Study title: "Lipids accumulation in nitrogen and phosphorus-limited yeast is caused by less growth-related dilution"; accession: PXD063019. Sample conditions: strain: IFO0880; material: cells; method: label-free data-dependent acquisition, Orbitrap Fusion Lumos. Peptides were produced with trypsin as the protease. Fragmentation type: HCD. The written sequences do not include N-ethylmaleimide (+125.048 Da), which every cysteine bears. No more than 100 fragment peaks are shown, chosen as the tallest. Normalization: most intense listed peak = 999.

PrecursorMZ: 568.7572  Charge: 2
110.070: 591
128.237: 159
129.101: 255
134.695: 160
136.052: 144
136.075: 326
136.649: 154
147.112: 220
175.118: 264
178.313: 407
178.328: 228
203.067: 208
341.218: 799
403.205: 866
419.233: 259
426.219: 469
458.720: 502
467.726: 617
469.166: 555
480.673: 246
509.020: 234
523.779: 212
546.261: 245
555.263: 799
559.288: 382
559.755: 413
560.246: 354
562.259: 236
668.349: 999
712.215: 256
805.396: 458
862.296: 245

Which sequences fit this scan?
SDEHLEHNR - near certain

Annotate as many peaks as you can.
{"110.070": "imm(H)", "175.118": "y1", "203.067": "b2", "403.205": "y6++", "426.219": "y3", "458.720": "y7-H2O++", "467.726": "y7++", "469.166": "b4", "555.263": "y4", "559.755": "parent-H2O++", "560.246": "parent-NH3++", "668.349": "y5", "805.396": "y6"}

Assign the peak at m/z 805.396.
Identity of m/z 805.396: y6 - the last 6 residues (HLEHNR), charge 1+.